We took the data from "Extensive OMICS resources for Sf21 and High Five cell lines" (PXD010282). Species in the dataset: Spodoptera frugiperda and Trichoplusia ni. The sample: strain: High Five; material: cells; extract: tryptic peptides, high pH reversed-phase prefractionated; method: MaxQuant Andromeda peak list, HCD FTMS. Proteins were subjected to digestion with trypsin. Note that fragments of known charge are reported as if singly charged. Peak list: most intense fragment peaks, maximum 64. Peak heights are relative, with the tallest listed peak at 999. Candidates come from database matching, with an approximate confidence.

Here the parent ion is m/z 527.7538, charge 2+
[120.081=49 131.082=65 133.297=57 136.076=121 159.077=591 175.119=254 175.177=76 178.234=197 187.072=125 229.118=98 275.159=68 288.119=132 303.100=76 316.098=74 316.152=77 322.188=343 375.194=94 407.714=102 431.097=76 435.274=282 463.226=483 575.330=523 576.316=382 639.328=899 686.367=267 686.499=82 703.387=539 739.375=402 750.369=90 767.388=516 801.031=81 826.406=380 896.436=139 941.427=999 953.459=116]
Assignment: TGEQGM[+15.9949]IFR (prob. 99%)
Modified residues: oxidation on M6
Formula: C44H71N13O15S
Theoretical neutral mass: 1053.4913 Da
Precursor mass error: +1.6 ppm
Cleavages seen: 7 of 8
Order taken from the database: G5-M6
Interpreted peaks:
F immonium: 120.081
a2: 131.082
b2: 159.077
y1: 175.119
b3: 288.119
y2: 322.188
y3: 435.274
y5-CH4SO: 575.330
y5: 639.328
y6-CH4SO: 703.387
y6-NH3: 750.369
y6: 767.388
y7: 896.436
y8: 953.459